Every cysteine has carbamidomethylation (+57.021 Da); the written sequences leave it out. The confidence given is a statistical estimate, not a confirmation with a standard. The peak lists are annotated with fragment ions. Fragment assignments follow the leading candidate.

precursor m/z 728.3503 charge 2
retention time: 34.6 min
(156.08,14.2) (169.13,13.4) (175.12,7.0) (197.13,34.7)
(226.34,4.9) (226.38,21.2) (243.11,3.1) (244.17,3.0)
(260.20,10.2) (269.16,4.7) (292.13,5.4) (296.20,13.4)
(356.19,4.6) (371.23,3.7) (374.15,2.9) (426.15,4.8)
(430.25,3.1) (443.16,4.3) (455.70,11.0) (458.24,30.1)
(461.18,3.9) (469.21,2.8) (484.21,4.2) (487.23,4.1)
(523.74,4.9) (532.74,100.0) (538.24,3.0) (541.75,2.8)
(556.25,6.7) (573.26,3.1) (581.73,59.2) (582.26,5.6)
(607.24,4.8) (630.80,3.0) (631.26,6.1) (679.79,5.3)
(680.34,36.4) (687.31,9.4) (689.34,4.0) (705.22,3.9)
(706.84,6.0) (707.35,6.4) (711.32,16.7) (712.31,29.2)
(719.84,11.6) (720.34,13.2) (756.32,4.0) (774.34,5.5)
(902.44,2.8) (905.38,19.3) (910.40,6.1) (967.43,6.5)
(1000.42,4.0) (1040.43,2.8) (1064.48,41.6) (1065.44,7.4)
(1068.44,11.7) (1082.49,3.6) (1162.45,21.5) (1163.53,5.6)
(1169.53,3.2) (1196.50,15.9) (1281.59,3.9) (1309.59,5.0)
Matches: unknown

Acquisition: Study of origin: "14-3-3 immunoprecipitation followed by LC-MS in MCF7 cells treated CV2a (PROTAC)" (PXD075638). The analysed material came from Homo sapiens. Experimental condition: strain: MCF7; material: cells; extract: pan-14-3-3 immunoprecipitation. The protease used was trypsin. The spectra come from Orbitrap Exploris 480, and fragmentation was by HCD.